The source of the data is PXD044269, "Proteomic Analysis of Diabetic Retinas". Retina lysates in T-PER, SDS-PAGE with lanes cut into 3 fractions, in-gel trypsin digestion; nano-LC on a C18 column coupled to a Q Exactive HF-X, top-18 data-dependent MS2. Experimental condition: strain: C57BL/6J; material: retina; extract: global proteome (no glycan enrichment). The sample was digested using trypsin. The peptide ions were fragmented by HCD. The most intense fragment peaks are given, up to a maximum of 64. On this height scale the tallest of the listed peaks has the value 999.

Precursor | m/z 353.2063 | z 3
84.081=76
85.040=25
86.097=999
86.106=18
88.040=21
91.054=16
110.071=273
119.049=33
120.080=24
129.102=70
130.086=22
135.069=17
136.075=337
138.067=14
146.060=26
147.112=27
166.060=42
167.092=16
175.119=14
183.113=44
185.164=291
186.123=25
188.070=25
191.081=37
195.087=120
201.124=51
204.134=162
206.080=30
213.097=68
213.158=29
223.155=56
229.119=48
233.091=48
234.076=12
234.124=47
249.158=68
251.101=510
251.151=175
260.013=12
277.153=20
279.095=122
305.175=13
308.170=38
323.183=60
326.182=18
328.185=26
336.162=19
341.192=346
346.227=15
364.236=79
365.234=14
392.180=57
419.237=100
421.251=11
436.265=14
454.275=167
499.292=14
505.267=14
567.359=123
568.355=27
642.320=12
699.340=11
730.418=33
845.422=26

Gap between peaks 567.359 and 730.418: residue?
That is a gap of 163.059, so it matches tyrosine (Y) (residue mass 163.063).

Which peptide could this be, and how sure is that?
VIDYILHGK (0.99)

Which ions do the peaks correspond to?
147.112 -> y1+, 204.134 -> y2+, 341.192 -> y3+, 454.275 -> y4+, 567.359 -> y5+, 730.418 -> y6+, 213.158 -> b2+, 328.185 -> b3+, 129.102 -> y1-H2O+, 130.086 -> y1-NH3+, 186.123 -> y2-H2O+, 323.183 -> y3-H2O+, 436.265 -> y4-H2O+, 185.164 -> a2+, 167.092 -> internal-HG-CO, 195.087 -> internal-HG, 201.124 -> internal-ID-CO, 223.155 -> internal-LH-CO, 229.119 -> internal-ID, 249.158 -> internal-YI-CO, 251.101 -> internal-DY-CO, 251.151 -> internal-LH, 277.153 -> internal-YI, 279.095 -> internal-DY, 308.170 -> internal-LHG, 392.180 -> internal-IDY, 421.251 -> internal-ILHG, 505.267 -> internal-IDYI, 84.081 -> imm. K-NH3, 86.097 -> imm. L/I, 88.040 -> imm. D, 110.071 -> imm. H, 136.075 -> imm. Y